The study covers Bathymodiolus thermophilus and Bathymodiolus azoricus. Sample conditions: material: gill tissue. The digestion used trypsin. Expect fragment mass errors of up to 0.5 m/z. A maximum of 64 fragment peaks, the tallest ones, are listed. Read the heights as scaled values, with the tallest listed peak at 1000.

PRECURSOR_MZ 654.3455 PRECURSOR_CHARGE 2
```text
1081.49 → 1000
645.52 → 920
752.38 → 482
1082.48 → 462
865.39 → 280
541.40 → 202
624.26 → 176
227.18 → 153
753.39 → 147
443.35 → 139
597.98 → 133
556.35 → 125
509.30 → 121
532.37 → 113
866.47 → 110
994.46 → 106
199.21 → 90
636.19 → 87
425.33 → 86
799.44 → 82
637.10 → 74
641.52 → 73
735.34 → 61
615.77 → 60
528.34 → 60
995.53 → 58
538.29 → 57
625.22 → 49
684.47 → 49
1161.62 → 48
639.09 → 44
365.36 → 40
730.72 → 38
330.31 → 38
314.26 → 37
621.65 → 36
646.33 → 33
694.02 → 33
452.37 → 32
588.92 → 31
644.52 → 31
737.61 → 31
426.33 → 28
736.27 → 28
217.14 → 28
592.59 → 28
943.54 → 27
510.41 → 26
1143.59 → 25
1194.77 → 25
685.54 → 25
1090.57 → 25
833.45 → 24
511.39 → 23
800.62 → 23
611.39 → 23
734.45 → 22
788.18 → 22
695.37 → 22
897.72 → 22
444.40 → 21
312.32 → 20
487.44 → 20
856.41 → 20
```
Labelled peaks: 199.21 (a2); 227.18 (b2); 314.26 (b3); 365.36 (y3); 425.33 (b4-H2O); 426.33 (b4-H2O M+1); 443.35 (b4); 444.40 (b4 M+1); 452.37 (y4); 509.30 (y5); 510.41 (y5 M+1); 528.34 (a5); 532.37 (y10-H2O++); 538.29 (b5-H2O); 541.40 (y10++); 556.35 (b5); 597.98 (y11++); 624.26 (y6); 625.22 (y6 M+1); 645.52 (precursor-H2O++); 684.47 (b6); 685.54 (b6 M+1); 734.45 (y7-H2O); 735.34 (y7-NH3); 736.27 (y7-NH3 M+1); 752.38 (y7); 753.39 (y7 M+1); 799.44 (b7); 800.62 (b7 M+1); 856.41 (b8); 865.39 (y8); 866.47 (y8 M+1); 943.54 (b9); 994.46 (y9); 995.53 (y9 M+1); 1081.49 (y10); 1082.48 (y10 M+1); 1090.57 (b10); 1143.59 (b11-H2O); 1161.62 (b11)
Proposed sequence: ILSEIQDGSFAK (99%)
Elemental formula: C58H94N14O20
Mass error: -0.3 ppm
Share of listed intensity explained: 87%
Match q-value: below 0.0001
Observed mass: 1306.676 Da
Stretches of unproven order: none